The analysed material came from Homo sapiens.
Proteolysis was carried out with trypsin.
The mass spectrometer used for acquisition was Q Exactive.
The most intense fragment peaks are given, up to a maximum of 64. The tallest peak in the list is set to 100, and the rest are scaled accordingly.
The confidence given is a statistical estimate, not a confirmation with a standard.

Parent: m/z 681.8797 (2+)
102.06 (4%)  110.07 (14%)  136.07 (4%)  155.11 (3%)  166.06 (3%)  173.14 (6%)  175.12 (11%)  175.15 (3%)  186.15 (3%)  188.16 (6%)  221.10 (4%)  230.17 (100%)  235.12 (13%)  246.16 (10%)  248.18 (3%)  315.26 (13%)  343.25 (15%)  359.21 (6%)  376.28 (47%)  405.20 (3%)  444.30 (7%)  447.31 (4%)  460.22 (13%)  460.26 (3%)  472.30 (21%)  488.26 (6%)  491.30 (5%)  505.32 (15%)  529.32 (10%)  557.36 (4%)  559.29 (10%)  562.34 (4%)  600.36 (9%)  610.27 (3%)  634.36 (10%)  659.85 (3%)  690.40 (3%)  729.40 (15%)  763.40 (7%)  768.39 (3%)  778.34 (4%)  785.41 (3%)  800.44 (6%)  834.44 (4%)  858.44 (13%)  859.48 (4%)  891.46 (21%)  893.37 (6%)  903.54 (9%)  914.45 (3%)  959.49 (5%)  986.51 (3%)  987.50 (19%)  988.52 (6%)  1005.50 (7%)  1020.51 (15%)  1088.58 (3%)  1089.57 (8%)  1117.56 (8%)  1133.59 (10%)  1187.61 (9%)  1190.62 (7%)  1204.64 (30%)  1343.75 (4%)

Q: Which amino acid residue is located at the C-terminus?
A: That is lysine (K).

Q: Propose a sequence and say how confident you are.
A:
* (+229.16)-LEGAEEEK(+229.16) (very strong)

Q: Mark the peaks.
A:
102.06,E immonium
230.17,intact tag
315.26,a1
343.25,b1
376.28,y1
444.30,a2
472.30,b2
505.32,y2
529.32,b3
600.36,b4
634.36,y3
729.40,b5
763.40,y4
834.44,y5
858.44,b6
891.46,y6
1020.51,y7

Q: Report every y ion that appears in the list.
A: y1, y2, y3, y4, y5, y6 and y7.

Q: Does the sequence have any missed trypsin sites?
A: It has none.